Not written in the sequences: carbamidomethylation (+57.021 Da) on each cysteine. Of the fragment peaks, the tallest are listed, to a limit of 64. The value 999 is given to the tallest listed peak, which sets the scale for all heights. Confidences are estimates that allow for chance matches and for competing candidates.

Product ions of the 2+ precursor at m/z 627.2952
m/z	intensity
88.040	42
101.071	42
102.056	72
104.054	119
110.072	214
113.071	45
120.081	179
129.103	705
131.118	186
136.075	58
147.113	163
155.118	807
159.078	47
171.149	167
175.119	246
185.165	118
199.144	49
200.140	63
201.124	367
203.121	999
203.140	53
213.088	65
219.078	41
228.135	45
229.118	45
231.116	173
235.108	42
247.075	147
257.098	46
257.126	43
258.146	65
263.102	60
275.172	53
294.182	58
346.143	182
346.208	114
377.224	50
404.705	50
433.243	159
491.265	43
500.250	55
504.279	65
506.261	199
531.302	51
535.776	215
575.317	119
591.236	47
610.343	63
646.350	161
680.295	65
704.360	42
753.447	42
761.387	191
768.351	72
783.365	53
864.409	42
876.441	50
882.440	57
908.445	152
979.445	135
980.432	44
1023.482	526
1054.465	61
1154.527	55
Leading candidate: VMDFDAAASAQK
Match confidence: near certain
Formula: C53H84N14O19S | Intensity explained: 49% | Bonds covered: 11 of 11 | Organism: Paracoccus denitrificans | Observed mass: 1252.576 Da
Assignments:
ion	m/z
a2	203.121
y1-H2O	129.103
y10	1023.482
y8	761.387
b3	346.143
imm(F)	120.081
b2	231.116
y1	147.113
y7	646.350
y4	433.243
y9	908.445
y6	575.317
imm(M)	104.054
y3	346.208
y2-NH3	258.146
y5	504.279
y11	1154.527
y2	275.172
imm(D)	88.040
imm(Q)	101.071

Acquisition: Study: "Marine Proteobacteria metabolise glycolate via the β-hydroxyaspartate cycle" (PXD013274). Biological source: Paracoccus denitrificans PD1222. Recorded for this sample: strain: PD1222; material: cells; time: mid-exponential phase; extract: SDS lysate, tryptic peptides (SP3). Proteolytic enzyme: trypsin. These spectra were measured on Q Exactive.